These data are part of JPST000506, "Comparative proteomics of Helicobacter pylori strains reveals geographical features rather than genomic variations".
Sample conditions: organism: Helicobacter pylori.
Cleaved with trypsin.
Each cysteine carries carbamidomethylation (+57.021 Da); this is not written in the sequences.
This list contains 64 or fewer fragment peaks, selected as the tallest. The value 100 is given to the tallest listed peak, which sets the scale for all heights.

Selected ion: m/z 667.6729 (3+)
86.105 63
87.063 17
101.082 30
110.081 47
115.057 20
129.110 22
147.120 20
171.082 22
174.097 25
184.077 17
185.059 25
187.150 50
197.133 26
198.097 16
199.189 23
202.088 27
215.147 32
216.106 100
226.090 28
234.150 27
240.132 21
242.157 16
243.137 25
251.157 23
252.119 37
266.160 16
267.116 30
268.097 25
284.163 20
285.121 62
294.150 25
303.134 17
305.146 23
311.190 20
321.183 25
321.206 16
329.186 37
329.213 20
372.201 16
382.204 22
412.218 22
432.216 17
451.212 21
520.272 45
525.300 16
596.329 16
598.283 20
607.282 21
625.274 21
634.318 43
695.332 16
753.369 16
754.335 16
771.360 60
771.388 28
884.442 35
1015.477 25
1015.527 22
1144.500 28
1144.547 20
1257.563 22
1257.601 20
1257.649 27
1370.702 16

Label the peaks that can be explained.
147.120 [y1], 234.150 [y2], 321.183 [y3], 520.272 [y5], 634.318 [y6], 771.388 [y7], 884.442 [y8], 1015.477 [y9], 1144.547 [y10], 1257.649 [y11], 1370.702 [y12], 202.088 [b2], 303.134 [b3], 432.216 [y4-NH3], 252.119 [y5-NH3++], 753.369 [y7-H2O], 754.335 [y7-NH3], 184.077 [b2-H2O], 185.059 [b2-NH3], 285.121 [b3-H2O], 329.186 [internal LSQ], 451.212 [internal HNAQ]

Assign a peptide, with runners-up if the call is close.
NSTLSQIIEMIHNAQSSK (prob. 99%)